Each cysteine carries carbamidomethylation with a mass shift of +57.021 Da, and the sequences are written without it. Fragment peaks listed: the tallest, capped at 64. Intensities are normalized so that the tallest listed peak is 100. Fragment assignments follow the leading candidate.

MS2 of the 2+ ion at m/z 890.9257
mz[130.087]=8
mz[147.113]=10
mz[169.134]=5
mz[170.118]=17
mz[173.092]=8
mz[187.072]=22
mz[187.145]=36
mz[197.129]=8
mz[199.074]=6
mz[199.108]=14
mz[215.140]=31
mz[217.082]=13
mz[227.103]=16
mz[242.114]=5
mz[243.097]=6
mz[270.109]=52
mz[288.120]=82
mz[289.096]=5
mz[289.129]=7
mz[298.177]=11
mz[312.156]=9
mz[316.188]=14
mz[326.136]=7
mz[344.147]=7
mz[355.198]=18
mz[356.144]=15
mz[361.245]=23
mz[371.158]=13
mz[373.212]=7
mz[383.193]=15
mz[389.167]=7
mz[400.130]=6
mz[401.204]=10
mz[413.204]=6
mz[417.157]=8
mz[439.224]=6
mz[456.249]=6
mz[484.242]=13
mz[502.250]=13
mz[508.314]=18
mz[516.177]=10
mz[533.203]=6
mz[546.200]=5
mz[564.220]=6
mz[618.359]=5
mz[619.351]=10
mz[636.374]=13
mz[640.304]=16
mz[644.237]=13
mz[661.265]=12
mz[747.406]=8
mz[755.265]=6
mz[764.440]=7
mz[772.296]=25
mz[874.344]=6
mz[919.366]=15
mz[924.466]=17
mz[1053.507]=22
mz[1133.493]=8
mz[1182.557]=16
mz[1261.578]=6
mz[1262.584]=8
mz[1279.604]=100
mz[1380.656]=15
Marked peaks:
  147.113 y1 +K
  361.245 y2 +K[hydroxyisobutyryl]
  508.314 y3 +F
  636.374 y4 +Q
  924.466 y6 +CQ
  1053.507 y7 +E
  1182.557 y8 +E
  1279.604 y9 +P
  640.304 y9^2+
  1380.656 y10 +T
  187.072 b2 +AD
  288.120 b3 +T
  401.204 b4 +L
  502.250 b5 +T
  130.087 y1-NH3
  618.359 y4-H2O
  619.351 y4-NH3
  747.406 y5-NH3
  1262.584 y9-NH3
  270.109 b3-H2O
  383.193 b4-H2O
  484.242 b5-H2O
  373.212 a4
  187.145 internal TL-CO
  197.129 internal TL-H2O
  199.074 internal DT-H2O
  199.108 internal TP
  215.140 internal TL
  217.082 internal DT
  227.103 internal PE
  289.096 internal CQ
  298.177 internal TLT-H2O
  316.188 internal TLT
  356.144 internal PEE
  417.157 internal CQQ
  516.177 internal PEEC
  546.200 internal ECQQ
  644.237 internal PEECQ
  772.296 internal PEECQQ
Possible sequences:
1) ADTLTPEECQQFK[hydroxyisobutyryl]K	highly likely, 90%
Modifications: hydroxyisobutyrylation on K13 | Theoretical neutral mass: 1779.8349 Da | Mass error: +1.1 ppm | Matched intensity: 78% | Bonds covered: 11 of 13 | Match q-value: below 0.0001 | Protein match: Septin-7 (Septin7, O55131) | Organism: Mus musculus | Order not fixed by the main ion series: A1-D2, C9-Q10

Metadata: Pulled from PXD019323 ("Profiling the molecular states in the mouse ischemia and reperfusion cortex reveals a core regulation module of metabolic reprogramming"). organism=Mus musculus. Digested with trypsin. The measurements used Q Exactive Plus as the mass spectrometer and HCD for fragmentation.